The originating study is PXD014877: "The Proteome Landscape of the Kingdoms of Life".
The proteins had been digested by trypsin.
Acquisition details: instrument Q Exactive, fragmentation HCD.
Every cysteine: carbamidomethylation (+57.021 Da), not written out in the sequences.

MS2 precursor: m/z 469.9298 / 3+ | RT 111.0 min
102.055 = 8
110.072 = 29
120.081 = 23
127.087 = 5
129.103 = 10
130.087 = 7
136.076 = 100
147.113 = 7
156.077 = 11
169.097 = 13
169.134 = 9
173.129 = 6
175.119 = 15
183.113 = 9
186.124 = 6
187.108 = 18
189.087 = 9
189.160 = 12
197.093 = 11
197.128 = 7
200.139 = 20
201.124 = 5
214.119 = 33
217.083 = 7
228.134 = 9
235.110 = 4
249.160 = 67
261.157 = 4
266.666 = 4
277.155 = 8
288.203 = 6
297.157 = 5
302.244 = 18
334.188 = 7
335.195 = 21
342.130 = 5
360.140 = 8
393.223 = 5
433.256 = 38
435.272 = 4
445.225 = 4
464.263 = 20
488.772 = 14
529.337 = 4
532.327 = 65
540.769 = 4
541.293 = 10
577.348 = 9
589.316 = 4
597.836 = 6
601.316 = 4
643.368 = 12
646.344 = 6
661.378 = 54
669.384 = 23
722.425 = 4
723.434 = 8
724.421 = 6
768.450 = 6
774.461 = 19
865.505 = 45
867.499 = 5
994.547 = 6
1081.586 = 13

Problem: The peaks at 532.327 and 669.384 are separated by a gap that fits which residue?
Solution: The observed gap, 137.057, agrees with the residue mass of histidine (H), 137.059.

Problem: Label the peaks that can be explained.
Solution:
102.055  Imm-E
110.072  Imm-H
120.081  Imm-F
169.134  internal PV-CO
173.129  internal LS-CO
175.119  y1
183.113  internal LS-H2O
186.124  a2
189.087  internal SE-CO
197.093  b2-NH3
197.128  internal PV
200.139  internal NL-CO
201.124  internal LS
214.119  b2
217.083  internal SE
228.134  internal NL
266.666  y4++
288.203  y2
334.188  internal PVH
335.195  y5++
433.256  y7++
435.272  y3
488.772  y8-H2O++
532.327  y4
541.293  y9++
597.836  y10++
646.344  y11-NH3++
669.384  y5
768.450  y6
865.505  y7
994.547  y8
1081.586  y9

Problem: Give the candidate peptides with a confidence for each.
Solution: {"VNLSEPVHPFIR": "almost certain"}

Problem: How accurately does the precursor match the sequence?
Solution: The expected m/z is 469.9296, making the error +0.4 ppm.

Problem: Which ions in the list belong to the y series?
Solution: y1, y2, y3, y4, y5, y6, y7, y8, y9 and y10.

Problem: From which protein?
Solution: DNA primase (PRIM1, A0A8V1A9G5, Gallus gallus), residues 202 to 213.